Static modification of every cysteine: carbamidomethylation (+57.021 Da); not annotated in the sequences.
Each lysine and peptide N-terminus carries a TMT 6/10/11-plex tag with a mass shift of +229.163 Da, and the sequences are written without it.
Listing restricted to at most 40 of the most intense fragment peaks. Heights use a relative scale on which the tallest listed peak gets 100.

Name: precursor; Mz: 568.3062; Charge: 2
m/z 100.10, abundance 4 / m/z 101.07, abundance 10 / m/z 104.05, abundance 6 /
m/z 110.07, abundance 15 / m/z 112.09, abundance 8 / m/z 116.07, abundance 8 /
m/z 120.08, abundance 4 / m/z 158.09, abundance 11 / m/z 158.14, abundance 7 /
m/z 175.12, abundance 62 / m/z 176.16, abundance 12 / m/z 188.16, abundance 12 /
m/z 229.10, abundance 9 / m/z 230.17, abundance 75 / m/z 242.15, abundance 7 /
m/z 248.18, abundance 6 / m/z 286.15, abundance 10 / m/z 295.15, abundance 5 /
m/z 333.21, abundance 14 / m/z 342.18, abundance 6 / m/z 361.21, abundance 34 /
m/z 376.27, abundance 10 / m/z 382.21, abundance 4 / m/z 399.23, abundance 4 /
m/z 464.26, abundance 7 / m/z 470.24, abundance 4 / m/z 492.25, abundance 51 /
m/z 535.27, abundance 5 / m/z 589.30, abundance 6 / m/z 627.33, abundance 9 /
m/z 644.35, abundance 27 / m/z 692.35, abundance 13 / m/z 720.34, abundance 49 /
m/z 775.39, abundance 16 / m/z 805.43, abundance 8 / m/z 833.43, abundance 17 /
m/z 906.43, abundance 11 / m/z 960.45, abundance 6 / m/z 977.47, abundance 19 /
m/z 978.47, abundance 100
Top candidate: MMPMLQR (confidence 99%)
Modified residues: only the fixed ones
Intensity explained: 67%
Bond coverage: 6 of 6
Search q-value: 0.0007
Protein match: NIPSNAP domain-containing protein (NEMVEDRAFT_v1g186249, A7S6D8)
Precursor neutral mass: 1134.598 Da
Ions assigned:
* 101.07 = imm Q
* 104.05 = imm M
* 112.09 = imm R-NH3
* 158.09 = y1-NH3
* 175.12 = y1
* 229.10 = MP internal
* 230.17 = cleaved tag
* 242.15 = LQ internal
* 286.15 = y2-NH3
* 333.21 = a1
* 342.18 = PML internal
* 361.21 = b1
* 399.23 = y3-NH3
* 464.26 = a2
* 470.24 = PMLQ internal
* 492.25 = b2
* 589.30 = b3
* 627.33 = y5-NH3
* 644.35 = y5
* 692.35 = a4
* 720.34 = b4
* 775.39 = y6
* 805.43 = a5
* 833.43 = b5

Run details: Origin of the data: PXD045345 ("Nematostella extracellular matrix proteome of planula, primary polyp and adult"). The biological material was derived from Nematostella vectensis. Recorded for this sample: material: decellularized mesoglea (extracellular matrix). Digestion protease: trypsin. Analysis was carried out on Q Exactive.